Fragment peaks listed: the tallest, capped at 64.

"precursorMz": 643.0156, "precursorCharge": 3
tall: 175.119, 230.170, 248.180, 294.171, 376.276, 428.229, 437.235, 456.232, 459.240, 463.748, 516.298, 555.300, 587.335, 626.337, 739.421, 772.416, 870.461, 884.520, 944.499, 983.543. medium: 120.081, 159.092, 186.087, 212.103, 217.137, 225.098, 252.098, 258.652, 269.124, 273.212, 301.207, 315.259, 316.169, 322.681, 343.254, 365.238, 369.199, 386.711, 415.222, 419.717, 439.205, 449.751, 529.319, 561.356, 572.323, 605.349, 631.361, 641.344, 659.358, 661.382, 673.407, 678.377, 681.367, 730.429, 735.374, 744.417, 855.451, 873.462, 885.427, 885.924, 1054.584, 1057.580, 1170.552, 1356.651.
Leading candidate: (tmt)-ASQAGQTALMLAVSHGR
Certainty: high
Modifications: a TMT 6/10/11-plex tag on the N-terminus | Chemical formula: C78[13C]4H140N25[15N]O25S | Intensity explained: 53% | Backbone bonds with an ion: 13 of 16 | Measured neutral mass: 1926.025 Da | Order taken from the database: S2-Q3, G5-Q6, H15-G16
Identified fragments: [(230.170, "tag ion"), (626.337, "y6"), (739.421, "y7"), (870.461, "y8"), (587.335, "b4"), (516.298, "b3"), (555.300, "y5"), (944.499, "b8"), (772.416, "b6"), (175.119, "y1"), (983.543, "y9"), (456.232, "y4"), (873.462, "b7"), (1057.580, "b9"), (1054.584, "y10"), (301.207, "b1"), (855.451, "b7-H2O"), (186.087, "int(GQ)"), (369.199, "y3"), (225.098, "int(SH)"), (316.169, "int(ALM)"), (439.205, "y4-NH3"), (273.212, "a1"), (744.417, "a6")]

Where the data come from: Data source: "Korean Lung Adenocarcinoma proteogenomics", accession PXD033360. The sample under study is from Homo sapiens. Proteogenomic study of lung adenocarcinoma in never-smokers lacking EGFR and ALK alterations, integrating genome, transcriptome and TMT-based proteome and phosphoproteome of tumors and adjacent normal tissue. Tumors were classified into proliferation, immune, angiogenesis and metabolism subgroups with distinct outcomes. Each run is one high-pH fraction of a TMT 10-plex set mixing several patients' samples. The proteins were cleaved with trypsin. Recorded with HCD fragmentation (instrument: Q Exactive).